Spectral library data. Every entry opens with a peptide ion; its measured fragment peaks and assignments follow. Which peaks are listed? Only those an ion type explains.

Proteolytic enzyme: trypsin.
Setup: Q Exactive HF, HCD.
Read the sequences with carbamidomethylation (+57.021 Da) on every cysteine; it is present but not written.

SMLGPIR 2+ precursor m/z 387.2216
104.0531  9 "M immonium"
127.0866  4 "internal-GP-CO"
143.1180  3 "internal-LG-CO"
155.0816  7 "internal-GP"
158.0922  5 "y1-NH3+"
171.1123  4 "internal-LG"
175.1189  27 "y1+"
183.1490  5 "internal-PI-CO"
191.0848  96 "a2+"
211.1438  5 "internal-PI"
219.0797  36 "b2+"
268.1650  3 "internal-LGP"
271.1771  2 "y2-NH3+"
288.2034  3 "y2+"
368.2300  9 "y3-NH3+"
385.2560  14 "y3+"
425.2514  10 "y4-NH3+"
442.2769  73 "y4+"
538.3335  7 "y5-NH3+"
555.3608  100 "y5+"
686.3976  2 "y6+"
Confidence in the match: 0.99